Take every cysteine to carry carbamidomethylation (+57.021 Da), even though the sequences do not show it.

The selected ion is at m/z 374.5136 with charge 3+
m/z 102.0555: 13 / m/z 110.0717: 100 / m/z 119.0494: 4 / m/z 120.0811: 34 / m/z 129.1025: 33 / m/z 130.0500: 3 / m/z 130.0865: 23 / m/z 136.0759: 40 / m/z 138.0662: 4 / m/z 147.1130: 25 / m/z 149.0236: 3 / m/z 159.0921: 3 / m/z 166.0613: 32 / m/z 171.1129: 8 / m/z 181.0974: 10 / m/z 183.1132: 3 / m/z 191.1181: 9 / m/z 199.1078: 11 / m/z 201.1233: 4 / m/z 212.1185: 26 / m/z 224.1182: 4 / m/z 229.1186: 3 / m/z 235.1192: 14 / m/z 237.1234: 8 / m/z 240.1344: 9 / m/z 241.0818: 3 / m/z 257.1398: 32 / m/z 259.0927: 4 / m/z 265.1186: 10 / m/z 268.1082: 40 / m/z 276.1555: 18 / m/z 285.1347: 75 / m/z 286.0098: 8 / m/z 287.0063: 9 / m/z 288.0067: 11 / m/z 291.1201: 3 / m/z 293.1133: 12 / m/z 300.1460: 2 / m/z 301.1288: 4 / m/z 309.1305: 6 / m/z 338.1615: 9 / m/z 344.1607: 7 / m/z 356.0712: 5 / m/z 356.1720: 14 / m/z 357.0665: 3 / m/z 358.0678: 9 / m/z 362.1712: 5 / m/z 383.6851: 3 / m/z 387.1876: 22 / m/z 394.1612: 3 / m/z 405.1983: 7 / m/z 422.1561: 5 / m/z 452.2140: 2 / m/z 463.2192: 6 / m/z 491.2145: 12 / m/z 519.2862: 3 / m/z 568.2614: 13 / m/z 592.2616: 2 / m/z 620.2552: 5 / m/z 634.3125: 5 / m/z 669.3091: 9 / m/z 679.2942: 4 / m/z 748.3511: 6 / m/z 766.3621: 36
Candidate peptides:
1) AFHPTYEEK (confidence 0.99)
Monoisotopic mass: 1120.5189 Da | Mass error: +0.0 ppm | Matched intensity: 75% | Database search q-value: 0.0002 | Protein match: Golgi resident protein GCP60 (Acbd3, Q8BMP6) | Position in protein: 98-106 | Protein's organism: Mus musculus | Observed mass: 1120.519 Da | Order not shown by the fragments: A1-F2
Peaks accounted for: imm. E (102.0555); imm. H (110.0717); imm. F (120.0811); y1-H2O (129.1025); y1-NH3 (130.0865); imm. Y (136.0759); y1 (147.1130); internal-PT-CO (171.1129); internal-PT-H2O (181.0974); a2 (191.1181); internal-PT (199.1078); internal-HP (235.1192); internal-TY-CO (237.1234); internal-EE-H2O (241.0818); internal-FH-CO (257.1398); internal-EE (259.0927); internal-TY (265.1186); y2 (276.1555); internal-FH (285.1347); internal-YE (293.1133); b3-H2O (338.1615); internal-PTY-H2O (344.1607); b3 (356.1720); internal-PTY (362.1712); y6²⁺ (383.6851); y3-H2O (387.1876); internal-TYE (394.1612); y3 (405.1983); internal-YEE (422.1561); y7²⁺ (452.2140); internal-PTYE (491.2145); y4 (568.2614); internal-PTYEE (620.2552); y5 (669.3091); y6-H2O (748.3511); y6 (766.3621)

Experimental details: This sample is of Mus musculus origin. Conditions of this sample: fraction: SAX fraction pH 3. The proteins were cleaved with trypsin. These are HCD spectra.